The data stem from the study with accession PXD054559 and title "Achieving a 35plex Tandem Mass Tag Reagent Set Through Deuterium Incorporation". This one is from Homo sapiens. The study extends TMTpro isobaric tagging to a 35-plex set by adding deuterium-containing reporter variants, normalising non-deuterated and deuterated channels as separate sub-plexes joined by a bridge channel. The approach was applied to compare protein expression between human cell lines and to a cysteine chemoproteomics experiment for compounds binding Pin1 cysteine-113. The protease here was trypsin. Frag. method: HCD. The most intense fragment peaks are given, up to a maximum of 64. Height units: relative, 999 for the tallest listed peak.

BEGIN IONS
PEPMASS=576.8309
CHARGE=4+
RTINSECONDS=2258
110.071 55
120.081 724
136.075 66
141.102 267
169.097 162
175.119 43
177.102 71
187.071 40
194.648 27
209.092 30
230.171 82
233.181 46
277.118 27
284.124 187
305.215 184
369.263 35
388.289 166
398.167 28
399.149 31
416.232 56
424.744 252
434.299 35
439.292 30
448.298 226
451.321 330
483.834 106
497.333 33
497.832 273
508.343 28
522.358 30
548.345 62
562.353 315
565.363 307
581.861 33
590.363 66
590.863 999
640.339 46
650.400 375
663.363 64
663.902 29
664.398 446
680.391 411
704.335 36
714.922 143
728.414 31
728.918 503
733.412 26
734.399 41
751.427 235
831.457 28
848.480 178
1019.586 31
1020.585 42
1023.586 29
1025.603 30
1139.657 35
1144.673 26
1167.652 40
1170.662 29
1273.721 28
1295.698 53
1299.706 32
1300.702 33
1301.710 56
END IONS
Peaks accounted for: 451.321 is y1 +K(+304.21), 565.363 is y2 +N, 680.391 is y3 +D, 751.427 is y4 +A, 848.480 is y5 +P, 424.744 is y5 2+, 369.263 is b1 2+ +(+304.21)-K(+304.21), 448.298 is b3 2+ +GT, 497.832 is b4 2+ +V, 562.353 is b5 2+ +E, 590.863 is b6 2+ +G, 664.398 is b7 2+ +F, 728.918 is b8 2+ +E, 663.363 is y3-NH3, 733.412 is y4-H2O, 734.399 is y4-NH3, 831.457 is y5-NH3, 416.232 is y5-NH3 2+, 439.292 is b3-H2O 2+, 581.861 is b6-H2O 2+, 141.102 is int. PA-CO, 169.097 is int. PA, 187.071 is int. EG, 277.118 is int. FE, 284.124 is int. PAD, 398.167 is int. PADN, 120.081 is Imm-F, 305.215 is whole tag
Leading candidate: (+304.21)-K(+304.21)GTVEGFEPADNK(+304.21) (0.99)
Mods: a TMTpro tag on the N-terminus, a TMTpro tag on K1 and a TMTpro tag on K13; Molecular formula: C84[13C]21H169N19[15N]6O31; Theoretical neutral mass: 2303.2943 Da; Bonds covered: 11 of 12; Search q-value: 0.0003; Source protein: Signal recognition particle 14 kDa protein (SRP14, P37108); Taxon: Homo sapiens; Precursor neutral mass: 2303.294 Da